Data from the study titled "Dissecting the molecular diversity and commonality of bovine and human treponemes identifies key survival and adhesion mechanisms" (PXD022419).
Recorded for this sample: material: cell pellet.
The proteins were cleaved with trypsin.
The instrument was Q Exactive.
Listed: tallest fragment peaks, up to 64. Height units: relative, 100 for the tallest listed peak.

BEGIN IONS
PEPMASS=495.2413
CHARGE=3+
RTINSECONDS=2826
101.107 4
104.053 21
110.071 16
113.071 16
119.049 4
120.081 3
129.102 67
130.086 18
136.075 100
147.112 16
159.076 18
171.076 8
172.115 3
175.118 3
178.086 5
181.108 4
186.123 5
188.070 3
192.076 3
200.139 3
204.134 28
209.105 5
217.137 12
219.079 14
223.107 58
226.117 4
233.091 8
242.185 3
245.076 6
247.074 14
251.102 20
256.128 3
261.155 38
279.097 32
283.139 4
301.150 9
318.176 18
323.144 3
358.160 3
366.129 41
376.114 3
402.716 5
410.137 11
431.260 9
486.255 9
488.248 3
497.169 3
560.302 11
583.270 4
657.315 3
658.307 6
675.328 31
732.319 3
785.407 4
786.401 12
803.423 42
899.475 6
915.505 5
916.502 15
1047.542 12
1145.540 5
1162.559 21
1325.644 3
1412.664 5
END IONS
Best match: ASYDMIKDELNGK
Estimated probability: 99%
Competing matches: n/a
Mods: none | Formula: C63H102N16O23S | Cleavages seen: 11 of 12 | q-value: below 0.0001 | Protein match: ABC transporter substrate-binding protein PnrA-like domain-containing protein (HMPREF9195_00118, A0AA87THL6) | Order not fixed by the main ion series: Y3-D4
Fragment annotation: 101.107 imm K, 104.053 imm M, 129.102 y_1-H2O+, 130.086 y_1-NH3+, 136.075 imm Y, 147.112 y_1+, 159.076 b_2+, 186.123 y_2-H2O+, 204.134 y_2+, 219.079 internal DM-CO, 223.107 internal SY-CO, 233.091 internal SY-H2O, 242.185 internal IK, 245.076 internal DE, 247.074 internal DM, 251.102 internal SY, 279.097 internal YD, 301.150 y_3-NH3+, 318.176 y_3+, 358.160 internal DEL, 366.129 internal SYD, 410.137 internal YDM, 431.260 y_4+, 486.255 internal IKDE, 488.248 internal DMIK, 497.169 internal SYDM, 560.302 y_5+, 657.315 y_6-H2O+, 658.307 y_6-NH3+, 675.328 y_6+, 785.407 y_7-H2O+, 786.401 y_7-NH3+, 803.423 y_7+, 899.475 y_8-NH3+, 916.502 y_8+, 1047.542 y_9+, 1145.540 y_10-NH3+, 1325.644 y_11+, 1412.664 y_12+